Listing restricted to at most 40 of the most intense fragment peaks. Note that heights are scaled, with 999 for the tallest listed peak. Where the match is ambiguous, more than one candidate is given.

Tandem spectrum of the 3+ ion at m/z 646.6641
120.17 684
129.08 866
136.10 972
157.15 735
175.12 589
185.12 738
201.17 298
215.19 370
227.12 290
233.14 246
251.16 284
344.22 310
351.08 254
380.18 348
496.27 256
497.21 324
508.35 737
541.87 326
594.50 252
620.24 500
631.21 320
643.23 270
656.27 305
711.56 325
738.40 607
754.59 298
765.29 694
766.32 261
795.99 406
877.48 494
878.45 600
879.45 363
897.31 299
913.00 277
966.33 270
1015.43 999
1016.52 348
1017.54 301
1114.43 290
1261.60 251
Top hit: LAYDTLFVHLFQDEAR [confident, 99%]
Modifications: none
Chemical formula: C90H132N22O26
Monoisotopic mass: 1936.9683 Da
Precursor mass error: +1.1 ppm
Share of listed intensity explained: 60%
Cleavages seen: 10 of 15
Protein: Gamma-tubulin complex component 6 (tubgcp6.L, A0A8J0UR45)
Position in protein: 140-155
Taxon: Xenopus laevis
Ion assignments:
mz,ion
175.12,y1
765.29,y6
878.45,y7
1015.43,y8
508.35,y8^2
1114.43,y9
1261.60,y10
631.21,y10^2
738.40,y12^2
795.99,y13^2
877.48,y14^2
913.00,y15^2
185.12,b2
157.15,a2 or y1-18
120.17,imm. F
136.10,imm. Y
766.32,y6 13C
879.45,y7 13C
1016.52,y8 13C

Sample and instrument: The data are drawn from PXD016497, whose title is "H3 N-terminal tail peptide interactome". The sample derives from Xenopus laevis. Streptavidin beads carrying biotinylated H3.3 tail peptides incubated with interphase or mitotic egg extracts, washed, on-bead trypsin/LysC digestion, C18 StageTip desalting; RSLCnano nanoLC coupled to an Orbitrap Fusion Tribrid; Sequest HF search (Proteome Discoverer). Protein cleavage by trypsin. The data were collected using HCD fragmentation. Fragment m/z values are accurate only to about 0.5.